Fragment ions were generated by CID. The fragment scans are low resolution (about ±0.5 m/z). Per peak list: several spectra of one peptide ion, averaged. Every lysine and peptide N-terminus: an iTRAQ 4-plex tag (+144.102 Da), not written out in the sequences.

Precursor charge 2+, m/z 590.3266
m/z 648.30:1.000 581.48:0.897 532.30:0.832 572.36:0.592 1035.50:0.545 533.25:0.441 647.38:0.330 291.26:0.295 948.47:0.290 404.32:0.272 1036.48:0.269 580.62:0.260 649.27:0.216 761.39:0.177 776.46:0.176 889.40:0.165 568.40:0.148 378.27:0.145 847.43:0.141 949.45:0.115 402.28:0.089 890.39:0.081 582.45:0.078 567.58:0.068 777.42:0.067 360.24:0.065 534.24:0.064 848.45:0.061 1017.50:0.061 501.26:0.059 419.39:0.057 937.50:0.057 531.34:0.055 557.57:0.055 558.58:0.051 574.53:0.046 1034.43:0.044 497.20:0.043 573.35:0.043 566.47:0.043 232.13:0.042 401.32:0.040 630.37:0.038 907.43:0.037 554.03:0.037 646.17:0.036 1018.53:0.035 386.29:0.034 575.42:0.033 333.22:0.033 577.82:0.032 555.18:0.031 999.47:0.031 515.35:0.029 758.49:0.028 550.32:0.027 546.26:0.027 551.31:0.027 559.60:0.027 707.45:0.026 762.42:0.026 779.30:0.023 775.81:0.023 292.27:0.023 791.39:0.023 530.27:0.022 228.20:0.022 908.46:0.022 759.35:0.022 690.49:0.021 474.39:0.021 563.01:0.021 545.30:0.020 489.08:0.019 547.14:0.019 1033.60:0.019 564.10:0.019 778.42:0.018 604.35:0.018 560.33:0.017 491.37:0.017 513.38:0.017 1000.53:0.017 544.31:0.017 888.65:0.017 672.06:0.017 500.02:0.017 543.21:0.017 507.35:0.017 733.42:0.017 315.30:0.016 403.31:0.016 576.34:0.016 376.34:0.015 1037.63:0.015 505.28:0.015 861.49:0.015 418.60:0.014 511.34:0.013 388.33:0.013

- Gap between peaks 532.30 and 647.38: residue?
  For a gap of 115.08, the match is aspartate (D), with residue mass 115.03.

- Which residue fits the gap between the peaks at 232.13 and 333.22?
  The gap comes to 101.09. The residue that fits is threonine (T), residue mass 101.05.

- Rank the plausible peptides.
  #1 STAEDLQK - firm

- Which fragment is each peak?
  m/z 648.30: b5
m/z 581.48: p-H2O^2
m/z 532.30: y3
m/z 647.38: y4
m/z 291.26: y1
m/z 948.47: y7
m/z 404.32: b3
m/z 649.27: b5 isotope
m/z 761.39: b6
m/z 776.46: y5
m/z 889.40: b7
m/z 847.43: y6
m/z 949.45: y7 isotope
m/z 402.28: y2-NH3
m/z 890.39: b7 isotope
m/z 777.42: y5 isotope
m/z 848.45: y6 isotope
m/z 419.39: y2
m/z 232.13: b1
m/z 401.32: y2-H2O
m/z 386.29: b3-H2O
m/z 333.22: b2
m/z 758.49: y5-H2O
m/z 762.42: b6 isotope
m/z 403.31: y2-NH3 isotope

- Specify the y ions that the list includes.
  y1, y2, y3, y4, y5, y6 and y7.

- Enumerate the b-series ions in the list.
  b1, b2, b3, b5, b6 and b7.

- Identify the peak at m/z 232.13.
  For m/z 232.13, the assignment is b1: the first residue (S), charge 1+.

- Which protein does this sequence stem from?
  5-methyltetrahydropteroyltriglutamate--homocysteine methyltransferase 1 (MS1, O50008), residues 29 to 36.